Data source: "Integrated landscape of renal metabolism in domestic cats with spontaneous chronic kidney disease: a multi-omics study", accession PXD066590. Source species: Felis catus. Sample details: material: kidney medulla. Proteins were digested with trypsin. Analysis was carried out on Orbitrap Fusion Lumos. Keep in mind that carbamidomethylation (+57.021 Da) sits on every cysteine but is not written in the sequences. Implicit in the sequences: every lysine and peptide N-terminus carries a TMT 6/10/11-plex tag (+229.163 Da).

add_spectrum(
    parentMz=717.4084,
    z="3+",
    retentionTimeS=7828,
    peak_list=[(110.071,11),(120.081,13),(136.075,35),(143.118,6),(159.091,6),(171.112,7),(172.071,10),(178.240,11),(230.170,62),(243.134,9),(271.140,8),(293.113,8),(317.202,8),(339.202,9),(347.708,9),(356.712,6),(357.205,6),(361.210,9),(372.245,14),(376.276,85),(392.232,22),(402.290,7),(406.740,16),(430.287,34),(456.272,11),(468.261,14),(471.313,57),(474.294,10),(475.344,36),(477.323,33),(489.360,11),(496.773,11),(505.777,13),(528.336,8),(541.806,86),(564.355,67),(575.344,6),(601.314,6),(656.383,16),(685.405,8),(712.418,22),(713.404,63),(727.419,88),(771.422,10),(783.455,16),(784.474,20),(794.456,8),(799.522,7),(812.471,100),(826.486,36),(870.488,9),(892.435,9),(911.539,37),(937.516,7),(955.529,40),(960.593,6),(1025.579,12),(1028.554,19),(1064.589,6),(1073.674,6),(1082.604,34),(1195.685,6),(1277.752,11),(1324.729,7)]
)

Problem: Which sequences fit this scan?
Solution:
* SLPEGVVNGIEVYSTK (99%)

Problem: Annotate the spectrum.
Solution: 376.276 y1; 477.323 y2; 564.355 y3; 727.419 y4; 826.486 y5; 955.529 y6; 317.202 b1; 430.287 b2; 656.383 b4; 713.404 b5; 812.471 b6; 911.539 b7; 1025.579 b8; 1082.604 b9; 1195.685 b10; 1324.729 b11; 937.516 y6-H2O; 794.456 b6-H2O; 1064.589 b9-H2O; 402.290 a2; 685.405 a5; 784.474 a6; 143.118 int. GI-CO; 171.112 int. GI; 172.071 int. NG; 243.134 int. IE; 271.140 int. VNG; 136.075 imm(Y); 230.170 cleaved tag

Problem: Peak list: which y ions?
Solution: y1, y2, y3, y4, y5 and y6.

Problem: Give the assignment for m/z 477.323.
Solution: Ion y2 is the peak at m/z 477.323: the last 2 residues (TK), charge 1+.

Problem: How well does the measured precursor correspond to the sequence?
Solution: Referenced to the computed m/z of 717.4085, the error is -0.1 ppm.

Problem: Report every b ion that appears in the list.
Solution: b1, b2, b4, b5, b6, b7, b8, b9, b10 and b11.